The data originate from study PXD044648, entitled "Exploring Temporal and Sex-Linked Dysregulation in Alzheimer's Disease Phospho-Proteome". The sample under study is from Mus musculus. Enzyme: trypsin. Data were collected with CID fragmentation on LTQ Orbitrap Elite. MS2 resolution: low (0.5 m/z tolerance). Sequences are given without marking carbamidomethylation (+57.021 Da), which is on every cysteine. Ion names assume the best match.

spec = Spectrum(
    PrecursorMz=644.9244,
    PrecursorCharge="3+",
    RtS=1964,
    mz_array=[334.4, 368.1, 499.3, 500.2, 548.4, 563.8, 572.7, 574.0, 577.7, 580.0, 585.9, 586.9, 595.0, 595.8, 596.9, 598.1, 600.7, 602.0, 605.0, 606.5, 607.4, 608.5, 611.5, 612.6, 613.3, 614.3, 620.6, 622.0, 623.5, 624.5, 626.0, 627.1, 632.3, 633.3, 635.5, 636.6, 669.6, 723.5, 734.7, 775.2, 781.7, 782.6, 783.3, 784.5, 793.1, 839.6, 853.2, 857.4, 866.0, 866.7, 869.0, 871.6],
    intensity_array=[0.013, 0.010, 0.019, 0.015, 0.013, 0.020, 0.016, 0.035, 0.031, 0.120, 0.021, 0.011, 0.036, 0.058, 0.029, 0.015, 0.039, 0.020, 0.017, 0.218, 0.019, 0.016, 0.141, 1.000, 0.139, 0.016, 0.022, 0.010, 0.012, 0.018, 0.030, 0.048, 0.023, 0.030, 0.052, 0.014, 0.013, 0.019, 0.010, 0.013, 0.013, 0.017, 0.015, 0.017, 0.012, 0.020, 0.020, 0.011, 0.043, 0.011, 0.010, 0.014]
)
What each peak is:
ion	m/z
b12-98^2	620.6
prec-98^3	612.6
Peptide call: HDDGTQS(ph)DSENAGAHRR, probability 40% or HDDGT(ph)QSDSENAGAHRR, probability 40% or HDDGTQSDS(ph)ENAGAHRR, probability 10%
The doubt is over which residue is modified.